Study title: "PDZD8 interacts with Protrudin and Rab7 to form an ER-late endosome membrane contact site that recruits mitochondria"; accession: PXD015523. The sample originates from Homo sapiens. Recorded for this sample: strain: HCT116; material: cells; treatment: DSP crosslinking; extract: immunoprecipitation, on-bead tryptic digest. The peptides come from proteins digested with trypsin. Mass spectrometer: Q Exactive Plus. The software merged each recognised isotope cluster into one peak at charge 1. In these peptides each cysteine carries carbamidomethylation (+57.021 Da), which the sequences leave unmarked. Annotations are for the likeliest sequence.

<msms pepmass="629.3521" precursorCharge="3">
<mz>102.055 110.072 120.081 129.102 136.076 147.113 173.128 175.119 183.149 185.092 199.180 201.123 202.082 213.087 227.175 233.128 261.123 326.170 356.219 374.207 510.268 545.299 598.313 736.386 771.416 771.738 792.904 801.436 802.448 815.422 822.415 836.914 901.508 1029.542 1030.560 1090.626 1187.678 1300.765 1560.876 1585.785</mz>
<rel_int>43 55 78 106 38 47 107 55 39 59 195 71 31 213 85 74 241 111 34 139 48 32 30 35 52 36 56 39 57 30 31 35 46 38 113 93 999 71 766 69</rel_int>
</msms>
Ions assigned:
102.055: imm. E
110.072: imm. H
129.102: y1-H2O
136.076: imm. Y
147.113: y1
185.092: a2
213.087: b2
233.128: internal-PY-CO
261.123: internal-PY
326.170: b3
374.207: internal-IPY
510.268: y4
1090.626: y9
1187.678: y10
1300.765: y11
1560.876: y13
Ranking:
- DPIPYLPPLEKLPHEK - fairly confident, 90%
Modified residues: none; Formula: C90H140N20O24; Monoisotopic mass: 1885.0349 Da; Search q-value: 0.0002; From protein: U1 small nuclear ribonucleoprotein 70 kDa (SNRNP70, P08621); Residues: 17-32; Organism: Homo sapiens; Residues whose order the peaks leave open: D1-P2, P4-Y5, P8-L12, P13-E15